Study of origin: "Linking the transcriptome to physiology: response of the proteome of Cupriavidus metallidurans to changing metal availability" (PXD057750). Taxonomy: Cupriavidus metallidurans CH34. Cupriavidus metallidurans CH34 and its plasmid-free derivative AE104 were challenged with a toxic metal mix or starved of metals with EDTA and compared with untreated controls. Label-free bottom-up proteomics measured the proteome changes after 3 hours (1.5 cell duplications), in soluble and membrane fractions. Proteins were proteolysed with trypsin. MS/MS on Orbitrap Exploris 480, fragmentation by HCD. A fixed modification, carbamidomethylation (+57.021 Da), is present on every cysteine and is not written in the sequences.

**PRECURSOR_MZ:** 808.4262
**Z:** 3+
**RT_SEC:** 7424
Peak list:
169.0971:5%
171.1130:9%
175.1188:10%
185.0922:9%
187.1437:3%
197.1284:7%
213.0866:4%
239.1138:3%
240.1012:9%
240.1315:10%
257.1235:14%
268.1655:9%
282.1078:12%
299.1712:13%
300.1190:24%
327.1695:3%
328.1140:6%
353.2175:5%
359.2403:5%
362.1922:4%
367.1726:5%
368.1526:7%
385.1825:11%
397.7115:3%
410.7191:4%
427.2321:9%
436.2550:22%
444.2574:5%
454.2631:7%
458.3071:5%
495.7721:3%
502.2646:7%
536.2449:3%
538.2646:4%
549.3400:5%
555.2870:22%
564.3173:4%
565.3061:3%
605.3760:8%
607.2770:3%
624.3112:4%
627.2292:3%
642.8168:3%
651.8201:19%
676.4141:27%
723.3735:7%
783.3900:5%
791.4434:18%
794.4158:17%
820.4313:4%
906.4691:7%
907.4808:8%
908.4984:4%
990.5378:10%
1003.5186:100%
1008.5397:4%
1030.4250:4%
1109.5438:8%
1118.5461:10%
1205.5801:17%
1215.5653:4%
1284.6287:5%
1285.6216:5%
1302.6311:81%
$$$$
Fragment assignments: [(175.1188, "y1 +R"), (359.2403, "y3 +AL"), (458.3071, "y4 +V"), (605.3760, "y5 +F"), (676.4141, "y6 +A"), (791.4434, "y7 +D"), (906.4691, "y8 +D"), (1003.5186, "y9 +P"), (502.2646, "y9++"), (1118.5461, "y10 +D"), (1205.5801, "y11 +S"), (1302.6311, "y12 +P"), (651.8201, "y12++"), (171.1130, "b2 +AV"), (299.1712, "b3 +Q"), (427.2321, "b4 +Q"), (555.2870, "b5 +Q"), (723.3735, "b7 +PA"), (794.4158, "b8 +A"), (1008.5397, "b10 +LT"), (1284.6287, "y12-H2O"), (642.8168, "y12-H2O++"), (538.2646, "b5-NH3"), (990.5378, "b10-H2O"), (169.0971, "internal PA"), (185.0922, "internal PS"), (213.0866, "internal DP"), (257.1235, "internal QQ"), (282.1078, "internal PSD-H2O"), (300.1190, "internal PSD"), (328.1140, "internal DPD"), (353.2175, "internal PAAL"), (385.1825, "internal QQQ"), (454.2631, "internal PAALT"), (627.2292, "internal PSDPDD"), (1285.6216, "y12-H2O isotope")]
First choice: AVQQQPAALTIPSDPDDAFVALR
How sure: 99%
Modified residues: none | Mass error: +3.1 ppm | Share of listed intensity explained: 77% | Backbone bonds with an ion: 18 of 22 | Taxon: Cupriavidus metallidurans | Order not fixed by the main ion series: A1-V2, P6-A7, L9-T10, A21-L22